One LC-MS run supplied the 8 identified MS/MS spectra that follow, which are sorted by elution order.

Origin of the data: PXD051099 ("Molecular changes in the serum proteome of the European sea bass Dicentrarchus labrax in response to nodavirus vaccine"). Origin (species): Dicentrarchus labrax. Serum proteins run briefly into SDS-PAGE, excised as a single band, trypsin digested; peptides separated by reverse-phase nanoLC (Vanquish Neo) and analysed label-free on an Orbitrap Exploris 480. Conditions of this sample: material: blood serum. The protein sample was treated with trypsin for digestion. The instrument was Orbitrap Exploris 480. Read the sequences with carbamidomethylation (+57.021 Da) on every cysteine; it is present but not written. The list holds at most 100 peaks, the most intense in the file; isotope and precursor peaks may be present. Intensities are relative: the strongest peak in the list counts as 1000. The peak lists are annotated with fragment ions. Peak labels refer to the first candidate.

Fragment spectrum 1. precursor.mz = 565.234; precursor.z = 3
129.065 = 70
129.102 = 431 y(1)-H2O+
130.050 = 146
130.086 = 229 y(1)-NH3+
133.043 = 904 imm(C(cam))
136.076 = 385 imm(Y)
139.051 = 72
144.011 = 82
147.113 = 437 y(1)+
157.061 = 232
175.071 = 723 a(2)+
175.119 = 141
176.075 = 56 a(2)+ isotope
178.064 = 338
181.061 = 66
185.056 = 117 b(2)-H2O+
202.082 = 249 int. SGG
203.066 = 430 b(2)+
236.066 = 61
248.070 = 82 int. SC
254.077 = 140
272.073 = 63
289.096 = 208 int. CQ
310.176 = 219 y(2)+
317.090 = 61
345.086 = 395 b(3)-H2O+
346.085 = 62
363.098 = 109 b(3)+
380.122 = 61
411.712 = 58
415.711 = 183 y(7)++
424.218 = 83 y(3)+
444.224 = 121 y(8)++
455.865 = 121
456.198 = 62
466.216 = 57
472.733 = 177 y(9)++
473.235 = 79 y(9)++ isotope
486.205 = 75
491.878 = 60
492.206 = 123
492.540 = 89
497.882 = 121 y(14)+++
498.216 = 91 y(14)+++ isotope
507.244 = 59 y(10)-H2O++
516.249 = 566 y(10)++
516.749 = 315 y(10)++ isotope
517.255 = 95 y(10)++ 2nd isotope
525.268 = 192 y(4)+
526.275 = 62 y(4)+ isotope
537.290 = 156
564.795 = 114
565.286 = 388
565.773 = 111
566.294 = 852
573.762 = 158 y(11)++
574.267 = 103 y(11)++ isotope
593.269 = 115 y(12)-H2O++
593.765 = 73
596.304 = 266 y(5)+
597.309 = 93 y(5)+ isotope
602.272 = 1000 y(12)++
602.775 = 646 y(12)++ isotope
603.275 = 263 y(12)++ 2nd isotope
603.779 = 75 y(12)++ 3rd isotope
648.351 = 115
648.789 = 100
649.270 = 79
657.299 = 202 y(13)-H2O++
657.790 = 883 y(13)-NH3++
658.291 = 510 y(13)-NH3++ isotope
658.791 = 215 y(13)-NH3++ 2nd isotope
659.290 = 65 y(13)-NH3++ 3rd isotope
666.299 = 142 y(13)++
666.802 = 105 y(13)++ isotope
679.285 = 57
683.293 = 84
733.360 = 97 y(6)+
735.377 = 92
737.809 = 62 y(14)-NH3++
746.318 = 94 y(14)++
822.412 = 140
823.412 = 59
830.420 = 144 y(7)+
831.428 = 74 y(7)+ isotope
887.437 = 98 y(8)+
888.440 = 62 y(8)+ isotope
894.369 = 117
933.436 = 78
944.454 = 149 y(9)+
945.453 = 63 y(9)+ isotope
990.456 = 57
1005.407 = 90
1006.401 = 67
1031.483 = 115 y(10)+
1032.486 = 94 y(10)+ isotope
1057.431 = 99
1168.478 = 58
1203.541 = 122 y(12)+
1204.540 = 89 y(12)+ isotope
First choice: DSCQGDSGGPHATNYK
Confidence: 0.99
Bonds covered: 14 of 15

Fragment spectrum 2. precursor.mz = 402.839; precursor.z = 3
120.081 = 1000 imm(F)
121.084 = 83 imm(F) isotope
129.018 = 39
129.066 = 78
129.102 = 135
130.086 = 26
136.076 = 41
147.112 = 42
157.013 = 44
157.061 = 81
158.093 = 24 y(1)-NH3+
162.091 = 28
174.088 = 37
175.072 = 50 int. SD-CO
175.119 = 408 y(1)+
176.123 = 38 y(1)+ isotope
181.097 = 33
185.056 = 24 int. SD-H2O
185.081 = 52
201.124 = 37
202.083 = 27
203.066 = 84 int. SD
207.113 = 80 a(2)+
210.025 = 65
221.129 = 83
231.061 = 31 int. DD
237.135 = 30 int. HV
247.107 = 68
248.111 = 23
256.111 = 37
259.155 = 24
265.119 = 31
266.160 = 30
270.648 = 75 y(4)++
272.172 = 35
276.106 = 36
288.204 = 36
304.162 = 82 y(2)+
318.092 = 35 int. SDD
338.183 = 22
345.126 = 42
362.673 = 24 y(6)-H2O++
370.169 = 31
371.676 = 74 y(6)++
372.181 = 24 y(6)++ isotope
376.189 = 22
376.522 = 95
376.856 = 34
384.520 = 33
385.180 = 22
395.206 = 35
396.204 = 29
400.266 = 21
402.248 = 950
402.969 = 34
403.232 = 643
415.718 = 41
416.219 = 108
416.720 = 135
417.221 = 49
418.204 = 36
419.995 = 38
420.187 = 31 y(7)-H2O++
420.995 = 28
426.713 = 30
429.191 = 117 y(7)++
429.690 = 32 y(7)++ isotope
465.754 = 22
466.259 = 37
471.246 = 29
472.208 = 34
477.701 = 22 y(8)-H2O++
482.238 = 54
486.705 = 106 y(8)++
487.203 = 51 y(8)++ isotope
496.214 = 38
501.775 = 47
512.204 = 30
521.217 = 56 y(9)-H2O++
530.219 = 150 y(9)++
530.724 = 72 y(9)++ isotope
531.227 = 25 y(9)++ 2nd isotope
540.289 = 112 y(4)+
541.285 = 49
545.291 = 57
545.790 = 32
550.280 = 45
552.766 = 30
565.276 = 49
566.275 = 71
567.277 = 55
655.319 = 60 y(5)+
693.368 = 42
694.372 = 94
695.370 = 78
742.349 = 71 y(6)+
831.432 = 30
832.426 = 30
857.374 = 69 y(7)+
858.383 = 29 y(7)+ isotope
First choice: FSDDSDHVER
Confidence: 0.99
Bonds covered: 8 of 9

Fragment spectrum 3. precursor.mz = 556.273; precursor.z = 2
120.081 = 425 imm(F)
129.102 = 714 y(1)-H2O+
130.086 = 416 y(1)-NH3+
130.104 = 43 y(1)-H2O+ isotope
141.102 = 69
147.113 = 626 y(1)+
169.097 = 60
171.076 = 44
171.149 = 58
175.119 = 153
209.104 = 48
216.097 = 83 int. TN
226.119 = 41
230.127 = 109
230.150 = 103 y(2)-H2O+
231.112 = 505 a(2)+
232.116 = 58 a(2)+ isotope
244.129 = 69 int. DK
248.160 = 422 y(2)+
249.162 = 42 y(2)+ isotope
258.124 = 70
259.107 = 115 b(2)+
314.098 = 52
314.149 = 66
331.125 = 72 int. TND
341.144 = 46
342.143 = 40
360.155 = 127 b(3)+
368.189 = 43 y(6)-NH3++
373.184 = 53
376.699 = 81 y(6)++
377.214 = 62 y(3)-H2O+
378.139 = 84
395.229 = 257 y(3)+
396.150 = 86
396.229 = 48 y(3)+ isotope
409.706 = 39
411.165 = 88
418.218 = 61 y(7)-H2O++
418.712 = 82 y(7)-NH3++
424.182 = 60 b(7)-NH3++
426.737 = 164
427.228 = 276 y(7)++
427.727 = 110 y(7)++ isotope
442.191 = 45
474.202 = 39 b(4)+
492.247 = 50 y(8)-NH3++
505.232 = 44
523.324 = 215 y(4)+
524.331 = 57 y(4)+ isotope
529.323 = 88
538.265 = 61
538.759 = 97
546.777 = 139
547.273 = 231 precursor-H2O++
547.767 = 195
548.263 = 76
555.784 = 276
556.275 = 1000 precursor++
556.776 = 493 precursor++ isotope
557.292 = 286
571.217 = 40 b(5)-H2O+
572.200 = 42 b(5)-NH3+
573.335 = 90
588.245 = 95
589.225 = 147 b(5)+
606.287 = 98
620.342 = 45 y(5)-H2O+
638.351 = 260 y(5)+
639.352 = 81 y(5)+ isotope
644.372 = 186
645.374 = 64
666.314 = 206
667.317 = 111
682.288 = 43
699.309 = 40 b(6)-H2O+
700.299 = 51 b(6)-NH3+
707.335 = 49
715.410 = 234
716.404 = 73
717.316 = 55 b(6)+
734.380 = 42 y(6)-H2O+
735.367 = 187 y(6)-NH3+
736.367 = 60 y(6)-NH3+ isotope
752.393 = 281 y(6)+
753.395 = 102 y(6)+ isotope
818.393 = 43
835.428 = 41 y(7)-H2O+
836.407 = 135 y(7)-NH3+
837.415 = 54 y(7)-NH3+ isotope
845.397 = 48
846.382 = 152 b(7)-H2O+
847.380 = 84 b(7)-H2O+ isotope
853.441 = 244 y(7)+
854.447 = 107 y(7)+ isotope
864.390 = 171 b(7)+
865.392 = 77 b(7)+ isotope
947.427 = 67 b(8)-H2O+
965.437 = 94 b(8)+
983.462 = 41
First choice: (pyro)-QFTNDKFTK
Confidence: 0.99
Bonds covered: 7 of 8

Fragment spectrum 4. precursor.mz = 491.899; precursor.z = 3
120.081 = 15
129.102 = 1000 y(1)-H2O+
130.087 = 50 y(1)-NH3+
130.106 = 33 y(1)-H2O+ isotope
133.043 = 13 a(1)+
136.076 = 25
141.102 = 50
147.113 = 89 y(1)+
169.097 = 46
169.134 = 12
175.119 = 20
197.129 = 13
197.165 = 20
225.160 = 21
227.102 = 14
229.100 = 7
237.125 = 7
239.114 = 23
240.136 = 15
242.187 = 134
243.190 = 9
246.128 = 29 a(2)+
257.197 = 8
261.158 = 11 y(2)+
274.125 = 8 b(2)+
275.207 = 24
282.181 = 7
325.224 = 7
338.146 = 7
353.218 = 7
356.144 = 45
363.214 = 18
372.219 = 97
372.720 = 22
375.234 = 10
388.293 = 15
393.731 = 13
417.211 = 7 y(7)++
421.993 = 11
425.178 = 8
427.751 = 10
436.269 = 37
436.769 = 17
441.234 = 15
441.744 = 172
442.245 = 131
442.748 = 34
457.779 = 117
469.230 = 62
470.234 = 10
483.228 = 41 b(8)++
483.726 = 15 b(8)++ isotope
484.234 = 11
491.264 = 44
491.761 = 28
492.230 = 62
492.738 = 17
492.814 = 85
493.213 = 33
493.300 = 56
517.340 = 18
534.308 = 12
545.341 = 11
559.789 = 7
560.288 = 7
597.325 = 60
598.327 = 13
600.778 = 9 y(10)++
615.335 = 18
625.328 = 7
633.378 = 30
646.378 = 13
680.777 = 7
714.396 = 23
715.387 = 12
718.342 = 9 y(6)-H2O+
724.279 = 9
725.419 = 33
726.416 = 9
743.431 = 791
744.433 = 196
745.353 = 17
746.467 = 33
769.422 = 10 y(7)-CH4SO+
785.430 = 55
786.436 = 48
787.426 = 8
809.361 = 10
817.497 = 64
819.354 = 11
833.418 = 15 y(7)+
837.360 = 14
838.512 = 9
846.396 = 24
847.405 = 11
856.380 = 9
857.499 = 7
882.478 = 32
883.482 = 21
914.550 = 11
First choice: CLETHPNLM(ox)TNK
Confidence: 0.90
Bonds covered: 5 of 11

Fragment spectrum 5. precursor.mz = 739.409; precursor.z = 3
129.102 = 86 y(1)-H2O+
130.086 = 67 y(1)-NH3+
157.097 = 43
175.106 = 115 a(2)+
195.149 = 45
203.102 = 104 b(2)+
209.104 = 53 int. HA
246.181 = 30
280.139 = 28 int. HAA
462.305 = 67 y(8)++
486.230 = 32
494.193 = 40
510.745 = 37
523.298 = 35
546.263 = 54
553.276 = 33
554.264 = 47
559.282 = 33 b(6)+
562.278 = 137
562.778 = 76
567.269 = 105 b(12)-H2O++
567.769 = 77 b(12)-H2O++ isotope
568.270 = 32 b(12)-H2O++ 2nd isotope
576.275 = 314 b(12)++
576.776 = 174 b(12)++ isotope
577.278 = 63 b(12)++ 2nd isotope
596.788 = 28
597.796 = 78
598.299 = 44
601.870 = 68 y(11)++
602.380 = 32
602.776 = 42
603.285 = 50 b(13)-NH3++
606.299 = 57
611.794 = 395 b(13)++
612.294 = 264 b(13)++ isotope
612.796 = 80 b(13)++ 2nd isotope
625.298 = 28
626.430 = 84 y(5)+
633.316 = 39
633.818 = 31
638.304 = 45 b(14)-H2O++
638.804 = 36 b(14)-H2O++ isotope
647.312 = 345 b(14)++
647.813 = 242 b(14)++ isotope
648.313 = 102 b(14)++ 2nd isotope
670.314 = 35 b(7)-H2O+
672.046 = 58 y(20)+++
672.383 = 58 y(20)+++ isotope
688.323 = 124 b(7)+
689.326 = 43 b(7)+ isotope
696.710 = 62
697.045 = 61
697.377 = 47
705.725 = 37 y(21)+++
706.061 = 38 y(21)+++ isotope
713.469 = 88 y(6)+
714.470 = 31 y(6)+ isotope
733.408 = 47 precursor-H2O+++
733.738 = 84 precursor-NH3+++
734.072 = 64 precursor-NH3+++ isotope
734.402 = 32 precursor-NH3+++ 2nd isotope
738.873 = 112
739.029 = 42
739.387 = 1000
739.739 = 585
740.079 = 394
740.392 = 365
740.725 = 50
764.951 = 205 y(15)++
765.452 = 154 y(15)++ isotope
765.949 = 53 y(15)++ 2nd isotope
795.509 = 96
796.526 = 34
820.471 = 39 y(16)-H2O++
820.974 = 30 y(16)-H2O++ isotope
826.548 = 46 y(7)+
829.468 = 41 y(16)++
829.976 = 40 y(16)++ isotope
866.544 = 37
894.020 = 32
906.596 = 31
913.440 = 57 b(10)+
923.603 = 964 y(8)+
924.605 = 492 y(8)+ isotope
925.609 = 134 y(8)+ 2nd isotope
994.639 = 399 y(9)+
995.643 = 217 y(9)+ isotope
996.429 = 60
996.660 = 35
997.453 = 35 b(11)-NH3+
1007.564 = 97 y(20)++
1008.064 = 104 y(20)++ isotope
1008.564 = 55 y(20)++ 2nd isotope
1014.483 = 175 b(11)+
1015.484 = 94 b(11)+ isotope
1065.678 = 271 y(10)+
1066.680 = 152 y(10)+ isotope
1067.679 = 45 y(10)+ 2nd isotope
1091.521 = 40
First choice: TTGGNKEPGATHAAPLSPILRK
Confidence: 0.99
Bonds covered: 12 of 21

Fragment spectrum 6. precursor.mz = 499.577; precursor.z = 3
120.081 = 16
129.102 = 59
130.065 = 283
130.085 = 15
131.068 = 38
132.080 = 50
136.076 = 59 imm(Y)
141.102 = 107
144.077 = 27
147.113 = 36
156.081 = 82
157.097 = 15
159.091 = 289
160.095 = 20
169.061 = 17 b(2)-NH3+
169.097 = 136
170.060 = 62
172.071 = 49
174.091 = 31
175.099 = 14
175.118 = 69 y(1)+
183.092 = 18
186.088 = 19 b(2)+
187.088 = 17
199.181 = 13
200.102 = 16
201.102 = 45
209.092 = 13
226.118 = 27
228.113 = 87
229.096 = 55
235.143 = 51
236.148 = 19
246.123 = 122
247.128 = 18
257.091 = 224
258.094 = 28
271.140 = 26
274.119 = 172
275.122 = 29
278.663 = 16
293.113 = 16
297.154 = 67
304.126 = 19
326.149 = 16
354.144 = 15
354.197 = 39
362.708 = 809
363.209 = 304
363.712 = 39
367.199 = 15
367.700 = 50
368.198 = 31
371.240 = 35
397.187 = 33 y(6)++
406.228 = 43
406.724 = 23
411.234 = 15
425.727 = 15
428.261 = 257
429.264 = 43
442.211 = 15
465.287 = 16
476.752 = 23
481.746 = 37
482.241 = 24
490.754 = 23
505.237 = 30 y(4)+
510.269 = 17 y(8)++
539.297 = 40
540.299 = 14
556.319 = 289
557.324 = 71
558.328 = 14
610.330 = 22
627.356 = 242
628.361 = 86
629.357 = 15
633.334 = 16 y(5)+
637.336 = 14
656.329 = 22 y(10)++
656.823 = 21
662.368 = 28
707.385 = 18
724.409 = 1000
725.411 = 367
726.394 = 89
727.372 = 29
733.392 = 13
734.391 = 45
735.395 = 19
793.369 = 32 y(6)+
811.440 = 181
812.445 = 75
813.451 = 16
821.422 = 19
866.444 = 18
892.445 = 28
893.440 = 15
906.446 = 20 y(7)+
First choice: ANYELLCKDNTR
Confidence: 0.90
Bonds covered: 7 of 11
Likely co-fragmented peptide: WSPAQGPVR [z=2] - b(2)+ 274.12, y(3)+ 371.24, y(4)+ 428.26, b(4)+ 442.21, y(5)+ 556.32, y(6)+ 627.36, y(7)+ 724.41, y(8)+ 811.44

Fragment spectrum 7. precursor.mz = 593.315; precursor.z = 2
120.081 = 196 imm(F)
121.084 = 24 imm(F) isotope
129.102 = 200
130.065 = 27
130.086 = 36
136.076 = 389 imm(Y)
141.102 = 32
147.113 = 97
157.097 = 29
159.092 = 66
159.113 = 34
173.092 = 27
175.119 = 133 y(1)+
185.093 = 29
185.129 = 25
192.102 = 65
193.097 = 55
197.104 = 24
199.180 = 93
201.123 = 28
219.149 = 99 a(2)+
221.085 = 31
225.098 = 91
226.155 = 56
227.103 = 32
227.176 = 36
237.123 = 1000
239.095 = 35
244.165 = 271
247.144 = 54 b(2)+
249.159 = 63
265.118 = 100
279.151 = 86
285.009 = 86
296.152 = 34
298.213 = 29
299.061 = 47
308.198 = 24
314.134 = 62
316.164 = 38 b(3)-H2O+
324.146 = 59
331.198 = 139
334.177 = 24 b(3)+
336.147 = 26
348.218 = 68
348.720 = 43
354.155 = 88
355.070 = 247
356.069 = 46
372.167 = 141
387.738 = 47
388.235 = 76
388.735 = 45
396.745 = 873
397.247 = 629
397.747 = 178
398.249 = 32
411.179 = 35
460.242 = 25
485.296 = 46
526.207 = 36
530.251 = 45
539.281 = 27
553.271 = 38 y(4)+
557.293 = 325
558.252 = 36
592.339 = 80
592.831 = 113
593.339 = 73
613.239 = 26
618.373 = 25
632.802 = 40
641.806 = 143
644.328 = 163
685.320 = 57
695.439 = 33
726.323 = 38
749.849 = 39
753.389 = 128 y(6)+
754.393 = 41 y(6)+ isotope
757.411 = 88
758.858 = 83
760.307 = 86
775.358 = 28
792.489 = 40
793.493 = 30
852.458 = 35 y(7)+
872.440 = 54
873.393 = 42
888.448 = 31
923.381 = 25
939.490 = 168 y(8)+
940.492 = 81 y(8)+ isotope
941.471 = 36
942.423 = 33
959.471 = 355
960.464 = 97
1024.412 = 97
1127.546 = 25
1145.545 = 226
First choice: VFSVSITNYR
Confidence: 0.90
Bonds covered: 5 of 9
Likely co-fragmented peptide: TYFSHWSDLSPESPK [z=3] - y(1)+ 147.11, y(2)+ 244.17, b(2)+ 265.12, y(3)+ 331.20, y(4)+ 460.24, y(5)+ 557.29, y(6)+ 644.33, y(7)+ 757.41, y(8)+ 872.44, y(9)+ 959.47, b(8)+ 1024.41, y(10)+ 1145.55

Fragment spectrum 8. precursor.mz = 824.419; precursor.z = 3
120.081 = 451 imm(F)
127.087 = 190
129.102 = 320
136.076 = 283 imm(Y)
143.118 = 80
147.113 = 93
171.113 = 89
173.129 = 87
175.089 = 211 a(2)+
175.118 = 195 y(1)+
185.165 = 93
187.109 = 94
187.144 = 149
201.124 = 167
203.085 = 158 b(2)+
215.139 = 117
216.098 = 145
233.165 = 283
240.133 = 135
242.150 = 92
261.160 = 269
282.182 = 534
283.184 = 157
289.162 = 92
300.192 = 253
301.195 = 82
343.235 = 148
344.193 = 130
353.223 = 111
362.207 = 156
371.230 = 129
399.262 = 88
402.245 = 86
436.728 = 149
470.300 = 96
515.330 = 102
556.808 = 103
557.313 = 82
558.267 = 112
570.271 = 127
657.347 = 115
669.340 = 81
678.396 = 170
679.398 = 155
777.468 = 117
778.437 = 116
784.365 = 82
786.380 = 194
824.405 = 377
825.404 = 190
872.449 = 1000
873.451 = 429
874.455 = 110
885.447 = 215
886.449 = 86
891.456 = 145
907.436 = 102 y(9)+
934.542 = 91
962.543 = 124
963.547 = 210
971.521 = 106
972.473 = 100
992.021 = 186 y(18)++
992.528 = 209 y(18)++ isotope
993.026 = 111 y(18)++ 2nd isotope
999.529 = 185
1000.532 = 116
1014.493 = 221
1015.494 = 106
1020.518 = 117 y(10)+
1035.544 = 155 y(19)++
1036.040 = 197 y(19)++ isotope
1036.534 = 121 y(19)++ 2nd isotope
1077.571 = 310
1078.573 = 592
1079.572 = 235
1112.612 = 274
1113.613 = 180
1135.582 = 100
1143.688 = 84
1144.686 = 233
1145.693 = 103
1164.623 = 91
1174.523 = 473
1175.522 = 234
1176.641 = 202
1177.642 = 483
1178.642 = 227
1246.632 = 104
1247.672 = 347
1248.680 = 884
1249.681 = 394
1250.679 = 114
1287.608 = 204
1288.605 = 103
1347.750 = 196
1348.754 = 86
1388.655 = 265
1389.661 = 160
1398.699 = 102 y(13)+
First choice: AMAQSPFNLLSYKLEGTGMLSGR
Confidence: 0.90
Bonds covered: 7 of 22
Likely co-fragmented peptide: VSLVAVDNAVYLLNR [z=2] - b(2)+ 187.11, y(2)+ 289.16, b(3)+ 300.19, b(4)+ 399.26, y(3)+ 402.25, b(5)+ 470.30, y(4)+ 515.33, y(5)+ 678.40, y(6)+ 777.47, y(8)+ 962.54, y(9)+ 1077.57, y(10)+ 1176.64, y(11)+ 1247.67